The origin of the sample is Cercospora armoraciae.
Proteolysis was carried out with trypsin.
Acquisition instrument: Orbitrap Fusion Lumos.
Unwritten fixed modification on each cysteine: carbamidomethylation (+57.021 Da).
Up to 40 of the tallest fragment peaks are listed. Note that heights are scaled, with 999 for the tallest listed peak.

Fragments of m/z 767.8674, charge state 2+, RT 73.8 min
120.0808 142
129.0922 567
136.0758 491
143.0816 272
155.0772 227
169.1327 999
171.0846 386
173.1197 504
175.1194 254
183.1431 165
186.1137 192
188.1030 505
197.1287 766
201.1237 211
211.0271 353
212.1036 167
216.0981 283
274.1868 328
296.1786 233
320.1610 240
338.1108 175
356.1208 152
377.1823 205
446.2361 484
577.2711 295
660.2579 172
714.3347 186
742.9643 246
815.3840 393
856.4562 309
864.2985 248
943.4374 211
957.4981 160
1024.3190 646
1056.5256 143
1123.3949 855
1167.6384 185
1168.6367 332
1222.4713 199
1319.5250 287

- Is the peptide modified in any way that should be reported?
  No, there is none to report.

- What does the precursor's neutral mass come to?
  1533.720 Da, i.e. (m/z − 1.00728) × 2.

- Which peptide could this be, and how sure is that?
  SLYDLQTHMPSSR
P(correct): 99%

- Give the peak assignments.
  175.12,y1
446.24,y4
577.27,y5
714.33,y6
815.38,y7
943.44,y8
1056.53,y9
201.12,b2
136.08,immonium Y

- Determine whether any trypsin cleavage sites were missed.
  Zero.